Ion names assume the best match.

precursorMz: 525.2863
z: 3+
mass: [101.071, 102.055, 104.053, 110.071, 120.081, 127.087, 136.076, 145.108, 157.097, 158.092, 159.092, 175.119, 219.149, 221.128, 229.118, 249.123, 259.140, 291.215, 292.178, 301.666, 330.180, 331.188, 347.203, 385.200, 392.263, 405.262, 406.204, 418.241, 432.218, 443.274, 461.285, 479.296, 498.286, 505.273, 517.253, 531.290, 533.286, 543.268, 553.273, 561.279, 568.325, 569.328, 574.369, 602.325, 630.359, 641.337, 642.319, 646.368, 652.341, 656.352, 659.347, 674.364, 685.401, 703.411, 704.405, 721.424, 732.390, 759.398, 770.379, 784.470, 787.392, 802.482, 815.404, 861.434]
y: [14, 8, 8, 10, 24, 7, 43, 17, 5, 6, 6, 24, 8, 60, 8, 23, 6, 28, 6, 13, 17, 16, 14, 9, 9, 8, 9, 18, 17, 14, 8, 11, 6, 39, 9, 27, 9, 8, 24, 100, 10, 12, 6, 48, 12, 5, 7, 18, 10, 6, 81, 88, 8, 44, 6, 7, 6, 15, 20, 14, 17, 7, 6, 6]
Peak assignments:
175.119	y1+
347.203	y3+
418.241	y4+
505.273	y5+
602.325	y6+
301.666	y6++
659.347	y7+
330.180	y7++
331.188	b1+
561.279	b3+
674.364	b4+
158.092	y1-NH3+
259.140	y2-NH3+
641.337	y7-H2O+
642.319	y7-NH3+
770.379	y8-NH3+
385.200	y8-H2O++
498.286	y10-H2O++
543.268	b3-H2O+
656.352	b4-H2O+
533.286	a3+
646.368	a4+
101.071	imm. Q
102.055	imm. E
159.092	imm. W
145.108	tag ion
Ranked matches: {"[+144.1021]-WTELLQGPSAATR": "confident, 99%"}
Mods: an iTRAQ 4-plex tag on the N-terminus | Molecular formula: C67[13C]3H112N19[15N]O21 | Theoretical neutral mass: 1572.8382 Da | Precursor mass error: -0.7 ppm | Matched intensity: 52% | Protein match: Syntaxin-6 (Stx6, Q9JKK1) | Location: 28-40 | Measured neutral mass: 1572.837 Da | Residues whose order the peaks leave open: T2-E3, L5-Q6, A11-T12

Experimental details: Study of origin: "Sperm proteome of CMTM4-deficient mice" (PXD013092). Biological source: Mus musculus. The sample: material: sperm; itraq mix: Cmtm4 knockout and wild type. The protease here was trypsin. Spectrometer: Q Exactive.